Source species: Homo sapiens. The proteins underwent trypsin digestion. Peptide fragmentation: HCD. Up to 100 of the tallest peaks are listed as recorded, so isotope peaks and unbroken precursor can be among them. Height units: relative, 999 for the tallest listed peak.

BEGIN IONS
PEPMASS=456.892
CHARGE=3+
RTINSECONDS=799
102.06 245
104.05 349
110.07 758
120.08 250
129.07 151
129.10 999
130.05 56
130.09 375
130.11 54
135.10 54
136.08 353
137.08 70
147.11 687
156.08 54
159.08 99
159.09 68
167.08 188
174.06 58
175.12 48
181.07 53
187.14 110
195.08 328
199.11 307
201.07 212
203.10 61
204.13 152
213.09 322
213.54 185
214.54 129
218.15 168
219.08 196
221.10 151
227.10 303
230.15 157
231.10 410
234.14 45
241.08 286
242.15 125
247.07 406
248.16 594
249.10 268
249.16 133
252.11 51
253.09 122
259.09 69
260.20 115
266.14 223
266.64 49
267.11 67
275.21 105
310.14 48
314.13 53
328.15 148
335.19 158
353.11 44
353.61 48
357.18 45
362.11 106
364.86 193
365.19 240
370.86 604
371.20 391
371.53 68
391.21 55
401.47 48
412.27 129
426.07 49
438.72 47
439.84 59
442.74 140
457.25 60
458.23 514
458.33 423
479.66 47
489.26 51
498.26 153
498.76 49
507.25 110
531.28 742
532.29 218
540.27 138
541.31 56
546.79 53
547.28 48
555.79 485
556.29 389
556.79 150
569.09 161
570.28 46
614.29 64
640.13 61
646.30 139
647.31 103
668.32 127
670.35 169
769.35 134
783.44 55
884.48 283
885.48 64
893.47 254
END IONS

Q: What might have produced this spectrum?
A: EEPETIEEHKK - high, 99%

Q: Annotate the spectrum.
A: a1 at 102.06 | imm H at 110.07 | y1-H2O at 129.10 | y1-NH3 at 130.09 | y1-H2O isotope at 130.11 | y1 at 147.11 | a2 at 231.10 | b2-H2O at 241.08 | b2 at 259.09 | y2 at 275.21 | a3 at 328.15 | y9+++ at 370.86 | y9+++ isotope at 371.20 | y9+++ 2nd isotope at 371.53 | y3 at 412.27 | y7++ at 442.74 | y8-H2O++ at 498.26 | y8-H2O++ isotope at 498.76 | y4 at 541.31 | y9-H2O++ at 546.79 | y9-H2O++ isotope at 547.28 | y9++ at 555.79 | y9++ isotope at 556.29 | y9++ 2nd isotope at 556.79 | y5 at 670.35 | y6 at 783.44 | y7 at 884.48